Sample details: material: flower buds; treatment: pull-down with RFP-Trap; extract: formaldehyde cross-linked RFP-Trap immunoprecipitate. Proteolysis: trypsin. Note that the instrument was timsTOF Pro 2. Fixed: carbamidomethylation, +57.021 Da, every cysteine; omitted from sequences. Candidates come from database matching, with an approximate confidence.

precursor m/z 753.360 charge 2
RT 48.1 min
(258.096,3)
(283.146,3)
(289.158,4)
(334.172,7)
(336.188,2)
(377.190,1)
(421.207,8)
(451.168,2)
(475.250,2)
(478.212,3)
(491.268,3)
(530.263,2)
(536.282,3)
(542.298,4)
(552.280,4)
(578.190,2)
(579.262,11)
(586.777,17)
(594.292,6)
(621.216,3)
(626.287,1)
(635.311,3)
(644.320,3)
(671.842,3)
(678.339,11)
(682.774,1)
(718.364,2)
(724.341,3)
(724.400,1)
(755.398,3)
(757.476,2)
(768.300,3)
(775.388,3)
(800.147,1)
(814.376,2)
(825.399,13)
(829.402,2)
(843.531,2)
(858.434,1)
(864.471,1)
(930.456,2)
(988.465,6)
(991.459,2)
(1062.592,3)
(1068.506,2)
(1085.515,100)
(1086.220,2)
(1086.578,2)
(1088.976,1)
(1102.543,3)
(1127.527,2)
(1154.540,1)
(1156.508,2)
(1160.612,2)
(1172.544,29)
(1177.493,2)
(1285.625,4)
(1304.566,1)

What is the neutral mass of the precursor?
Computed: 1504.705 Da. Method: (m/z − 1.00728) × 2.

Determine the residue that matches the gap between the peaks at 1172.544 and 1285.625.
Difference 113.081, in line with leucine or isoleucine (L/I) (residue mass 113.084).

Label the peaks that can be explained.
478.212 y4, 579.262 y5 +T, 678.339 y6 +V, 825.399 y7 +F, 988.465 y8 +Y, 1085.515 y9 +P, 1172.544 y10 +S, 586.777 y10++, 1285.625 y11 +I, 334.172 b3 +GYI, 421.207 b4 +S, 1154.540 y10-H2O

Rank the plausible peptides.
GYISPYFVTDSEK
Match probability: 0.99